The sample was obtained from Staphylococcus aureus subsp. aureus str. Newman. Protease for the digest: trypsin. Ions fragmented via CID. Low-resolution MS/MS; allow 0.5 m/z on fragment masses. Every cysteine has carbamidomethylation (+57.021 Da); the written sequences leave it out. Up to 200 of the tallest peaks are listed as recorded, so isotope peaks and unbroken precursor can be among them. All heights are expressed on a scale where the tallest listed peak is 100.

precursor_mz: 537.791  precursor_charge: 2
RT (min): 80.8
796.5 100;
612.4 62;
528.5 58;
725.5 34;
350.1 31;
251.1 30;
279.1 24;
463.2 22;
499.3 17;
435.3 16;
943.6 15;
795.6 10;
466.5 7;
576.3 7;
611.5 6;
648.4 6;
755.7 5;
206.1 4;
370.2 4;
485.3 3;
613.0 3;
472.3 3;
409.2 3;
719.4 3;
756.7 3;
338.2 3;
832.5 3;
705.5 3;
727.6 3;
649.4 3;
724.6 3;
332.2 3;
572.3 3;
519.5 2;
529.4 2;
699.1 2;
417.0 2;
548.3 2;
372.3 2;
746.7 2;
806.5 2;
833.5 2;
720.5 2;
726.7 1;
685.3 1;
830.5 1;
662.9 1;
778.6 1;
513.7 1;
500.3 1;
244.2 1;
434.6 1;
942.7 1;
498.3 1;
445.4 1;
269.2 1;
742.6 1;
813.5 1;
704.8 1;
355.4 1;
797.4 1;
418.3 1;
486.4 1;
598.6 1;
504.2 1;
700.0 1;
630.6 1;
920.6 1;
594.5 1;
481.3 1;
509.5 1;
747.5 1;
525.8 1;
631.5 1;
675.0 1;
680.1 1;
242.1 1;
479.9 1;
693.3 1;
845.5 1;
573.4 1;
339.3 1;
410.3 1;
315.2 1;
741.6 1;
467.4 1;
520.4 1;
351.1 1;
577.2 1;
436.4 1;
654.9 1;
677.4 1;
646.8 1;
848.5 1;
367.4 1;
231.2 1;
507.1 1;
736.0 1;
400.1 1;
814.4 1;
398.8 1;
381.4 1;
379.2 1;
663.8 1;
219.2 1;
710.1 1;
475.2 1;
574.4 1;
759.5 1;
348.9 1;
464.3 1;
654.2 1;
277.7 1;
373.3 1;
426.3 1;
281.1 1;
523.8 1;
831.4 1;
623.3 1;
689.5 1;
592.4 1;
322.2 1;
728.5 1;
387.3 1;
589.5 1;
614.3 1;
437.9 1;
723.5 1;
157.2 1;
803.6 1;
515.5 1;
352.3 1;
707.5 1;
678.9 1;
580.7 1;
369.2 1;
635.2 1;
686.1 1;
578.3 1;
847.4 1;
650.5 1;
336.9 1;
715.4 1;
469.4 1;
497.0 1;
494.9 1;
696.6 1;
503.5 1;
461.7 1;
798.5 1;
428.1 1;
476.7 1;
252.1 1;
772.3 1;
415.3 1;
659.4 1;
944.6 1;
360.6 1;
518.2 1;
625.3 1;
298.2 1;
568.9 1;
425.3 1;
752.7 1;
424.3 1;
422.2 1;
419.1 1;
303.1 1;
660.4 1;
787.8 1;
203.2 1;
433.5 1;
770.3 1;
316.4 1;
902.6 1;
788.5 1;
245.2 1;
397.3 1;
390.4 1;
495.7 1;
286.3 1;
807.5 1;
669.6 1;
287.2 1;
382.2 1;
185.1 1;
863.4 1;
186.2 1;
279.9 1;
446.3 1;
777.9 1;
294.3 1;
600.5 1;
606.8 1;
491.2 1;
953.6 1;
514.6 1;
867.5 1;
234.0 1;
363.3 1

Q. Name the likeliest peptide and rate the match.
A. MFAIIETGGK(+8) (near certain, 99%)

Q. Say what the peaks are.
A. y8+ = 796.5 | y6+ = 612.4 | precursor-H2O++ = 528.5 | y7+ = 725.5 | b3+ = 350.1 | a2+ = 251.1 | b2+ = 279.1 | b4+ = 463.2 | y5+ = 499.3 | a4+ = 435.3 | y9+ = 943.6 | b5+ = 576.3 | y4+ = 370.2 | y9++ = 472.3 | b6+ = 705.5 | b3-H2O+ = 332.2 | y5+ isotope = 500.3 | y8+ isotope = 797.4 | b3+ isotope = 351.1 | b5+ isotope = 577.2 | b4+ isotope = 464.3 | y9+ isotope = 944.6

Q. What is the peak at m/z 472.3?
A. Peak at m/z 472.3, assigned y9++: the last 9 residues (FAIIETGGK), charge 2+.

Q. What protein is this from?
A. Large ribosomal subunit protein bL21 (rplU, A6QHI9), residues 1 to 10.

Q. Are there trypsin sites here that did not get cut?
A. The peptide contains none.

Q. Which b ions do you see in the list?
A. b2, b3, b4, b5 and b6.